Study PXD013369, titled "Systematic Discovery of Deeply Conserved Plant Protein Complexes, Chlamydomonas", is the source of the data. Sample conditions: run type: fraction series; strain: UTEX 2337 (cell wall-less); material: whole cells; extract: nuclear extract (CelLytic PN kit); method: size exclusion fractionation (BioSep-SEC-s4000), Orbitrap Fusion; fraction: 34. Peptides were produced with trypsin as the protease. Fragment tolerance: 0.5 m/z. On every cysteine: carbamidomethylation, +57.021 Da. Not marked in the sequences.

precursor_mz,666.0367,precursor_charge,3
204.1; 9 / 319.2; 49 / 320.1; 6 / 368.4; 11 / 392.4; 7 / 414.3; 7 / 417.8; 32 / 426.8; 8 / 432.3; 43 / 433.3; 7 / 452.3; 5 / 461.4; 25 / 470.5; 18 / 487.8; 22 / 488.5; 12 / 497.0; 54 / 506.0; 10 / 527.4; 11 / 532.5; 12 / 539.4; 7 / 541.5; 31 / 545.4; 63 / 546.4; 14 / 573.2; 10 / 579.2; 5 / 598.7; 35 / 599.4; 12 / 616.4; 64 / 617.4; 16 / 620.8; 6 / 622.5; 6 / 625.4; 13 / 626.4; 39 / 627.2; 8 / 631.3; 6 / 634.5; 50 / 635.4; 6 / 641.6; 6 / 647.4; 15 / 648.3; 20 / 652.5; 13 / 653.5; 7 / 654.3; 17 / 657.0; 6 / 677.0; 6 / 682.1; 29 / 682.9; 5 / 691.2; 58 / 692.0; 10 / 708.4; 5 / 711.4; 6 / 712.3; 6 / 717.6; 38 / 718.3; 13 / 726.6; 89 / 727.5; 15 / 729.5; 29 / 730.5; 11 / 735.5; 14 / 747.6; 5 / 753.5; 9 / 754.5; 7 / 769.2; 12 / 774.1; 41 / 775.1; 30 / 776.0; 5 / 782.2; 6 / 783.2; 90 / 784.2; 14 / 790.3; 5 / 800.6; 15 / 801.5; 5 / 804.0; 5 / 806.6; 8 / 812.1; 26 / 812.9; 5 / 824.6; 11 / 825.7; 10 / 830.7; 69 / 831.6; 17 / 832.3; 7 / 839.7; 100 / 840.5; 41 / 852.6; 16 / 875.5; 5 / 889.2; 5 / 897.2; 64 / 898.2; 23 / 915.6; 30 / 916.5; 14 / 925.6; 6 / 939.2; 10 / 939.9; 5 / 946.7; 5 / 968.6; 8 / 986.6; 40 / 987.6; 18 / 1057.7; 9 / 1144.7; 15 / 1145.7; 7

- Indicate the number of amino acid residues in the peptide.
  20 residues in total.

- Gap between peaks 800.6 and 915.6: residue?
  The residue mass of aspartate (D) is 115.0, which matches the gap of 115.0.

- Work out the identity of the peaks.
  {"y2 +GK": 204.1, "y3 +D": 319.2, "y4 +L": 432.3, "y5 +L": 545.4, "y6 +A": 616.4, "y8 +AL": 800.6, "y9 +D": 915.6, "y10 +A": 986.6, "y11 +A": 1057.7, "y12 +S": 1144.7, "y13^2 +V": 622.5, "b5": 539.4, "b6 +L": 652.5, "b7 +T": 753.5, "b8 +V": 852.6, "b8^2": 426.8, "b9^2 +S": 470.5, "b10^2 +A": 506.0, "b11^2 +A": 541.5, "b12^2 +D": 598.7, "b13^2 +A": 634.5, "b14^2 +L": 691.2, "b15^2 +A": 726.6, "b16^2 +L": 783.2, "b17^2 +L": 839.7, "b18^2 +D": 897.2, "b19^2 +G": 925.6, "y4-H2O": 414.3, "y7-H2O": 711.4, "y10-H2O": 968.6, "b7-H2O": 735.5, "b10-H2O^2": 497.0, "b11-H2O^2": 532.5, "b13-H2O^2": 625.4, "b14-H2O^2": 682.1, "b15-H2O^2": 717.6, "b16-H2O^2": 774.1, "b17-H2O^2": 830.7, "y7 or y15^2": 729.5, "y4 iso1": 433.3, "y5 iso1": 546.4, "y6 iso1": 617.4, "y8 iso1": 801.5, "y9 iso1": 916.5, "y10 iso1": 987.6, "y12 iso1": 1145.7}

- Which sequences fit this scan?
  RAPDVLTVSAADALALLDGK
Confidence: high

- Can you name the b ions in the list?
  b5, b6, b7, b8, b9, b10, b11, b12, b13, b14, b15, b16, b17, b18 and b19.